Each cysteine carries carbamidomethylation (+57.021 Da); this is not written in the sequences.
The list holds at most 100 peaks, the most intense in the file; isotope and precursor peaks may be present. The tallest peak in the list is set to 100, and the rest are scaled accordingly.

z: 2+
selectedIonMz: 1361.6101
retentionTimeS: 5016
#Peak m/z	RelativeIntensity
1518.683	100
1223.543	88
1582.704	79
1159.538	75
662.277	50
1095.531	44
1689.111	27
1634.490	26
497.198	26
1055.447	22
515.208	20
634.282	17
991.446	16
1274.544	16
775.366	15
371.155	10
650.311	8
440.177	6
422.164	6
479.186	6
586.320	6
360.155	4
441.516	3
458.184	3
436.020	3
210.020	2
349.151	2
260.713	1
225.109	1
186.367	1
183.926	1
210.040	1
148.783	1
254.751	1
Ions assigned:
| m/z | ion |
|---|---|
| 1518.683 | y15-CH4SO |
| 1223.543 | y12 |
| 1582.704 | y15 |
| 1159.538 | y12-CH4SO |
| 662.277 | b7-NH3 |
| 1055.447 | y10 |
| 515.208 | b6-NH3 |
| 991.446 | y10-CH4SO |
| 775.366 | b8-NH3 |
| 371.155 | b4-NH3 |
| 650.311 | y6 |
| 586.320 | y6-CH4SO |
| 360.155 | int(PFD) |
| 458.184 | b5-NH3 |
| 349.151 | int(NSF) |
Peptide candidates:
* QTGTSGFINSFPFDPAGM[+15.9949]NSPSM[+15.9949]ATK 60%
Measured neutral mass: 2721.206 Da

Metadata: Source organism: Chlamydomonas reinhardtii. Protease for the digest: trypsin. The spectra were recorded on Q Exactive HF.